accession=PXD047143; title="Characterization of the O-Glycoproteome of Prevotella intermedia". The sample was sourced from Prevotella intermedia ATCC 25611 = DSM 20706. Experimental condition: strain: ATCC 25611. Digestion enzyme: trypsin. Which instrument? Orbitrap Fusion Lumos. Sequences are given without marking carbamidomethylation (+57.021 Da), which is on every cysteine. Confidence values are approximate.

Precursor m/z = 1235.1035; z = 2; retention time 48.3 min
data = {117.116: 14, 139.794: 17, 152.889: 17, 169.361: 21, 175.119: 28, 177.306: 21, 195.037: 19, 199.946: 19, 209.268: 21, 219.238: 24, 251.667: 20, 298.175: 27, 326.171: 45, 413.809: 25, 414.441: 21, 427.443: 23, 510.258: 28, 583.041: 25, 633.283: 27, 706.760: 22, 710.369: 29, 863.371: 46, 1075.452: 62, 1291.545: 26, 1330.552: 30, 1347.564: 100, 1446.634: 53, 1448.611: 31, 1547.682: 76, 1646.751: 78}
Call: LPSPLDTVVTVGTNPDTEAEEER
ID confidence: probable, 90%
PTMs: none; Monoisotopic mass: 2468.1918 Da; Error: +0.2 ppm; Explained intensity: 57%; From protein: Elongation factor G (fusA, A0A0S3UJJ2); Location: 282-304; Protein's organism: Prevotella intermedia; Observed mass: 2468.192 Da; Order not shown by the fragments: L1-S3, P4-V8, G12-N14, P15-D16, T17-E18, A19-E22
Ion assignments: 175.119: y1 +R; 633.283: y5; 863.371: y7 +TE; 1075.452: y9 +PD; 1347.564: y12 +GTN; 1446.634: y13 +V; 1547.682: y14 +T; 1646.751: y15 +V; 298.175: b3 +LPS; 326.171: internal PLD; 510.258: internal PSPLD